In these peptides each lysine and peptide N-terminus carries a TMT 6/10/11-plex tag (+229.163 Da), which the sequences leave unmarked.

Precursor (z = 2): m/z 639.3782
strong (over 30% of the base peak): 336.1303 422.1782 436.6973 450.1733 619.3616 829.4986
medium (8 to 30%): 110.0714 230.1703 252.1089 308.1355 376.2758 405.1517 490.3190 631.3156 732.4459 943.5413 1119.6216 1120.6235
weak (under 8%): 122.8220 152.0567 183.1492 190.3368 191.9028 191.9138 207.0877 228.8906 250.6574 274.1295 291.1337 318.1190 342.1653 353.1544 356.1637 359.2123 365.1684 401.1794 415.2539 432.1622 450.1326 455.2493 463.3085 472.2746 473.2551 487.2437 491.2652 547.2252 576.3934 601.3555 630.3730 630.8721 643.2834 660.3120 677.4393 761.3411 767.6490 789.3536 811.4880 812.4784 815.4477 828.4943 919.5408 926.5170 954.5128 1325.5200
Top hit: ENQTISK
Est. probability: 0.90
Formula: C49[13C]8H98N12[15N]2O18
Precursor mass error: +2.0 ppm
Share of listed intensity explained: 10%
Observed mass: 1276.742 Da
Residues whose order the peaks leave open: none
Peak assignments: 230.1703 -> tag ion, 359.2123 -> b1, 376.2758 -> y1, 455.2493 -> b2-H2O, 463.3085 -> y2, 473.2551 -> b2, 576.3934 -> y3, 630.3730 -> prec-H2O++, 677.4393 -> y4, 815.4477 -> b5, 919.5408 -> y6

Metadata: The material is from Lacticaseibacillus rhamnosus. The study compares the proteomes of naturally secreted extracellular vesicles (EVs) and artificially generated cell-derived vesicles (CDVs) from a water kefir isolate of Lactobacillus rhamnosus. The vesicle types were also compared in antioxidant and anti-inflammatory cell assays. Six samples were TMT 6-plex labelled and pooled into one LC-MS/MS run. Digestion of the proteins employed trypsin. The data were collected using HCD fragmentation.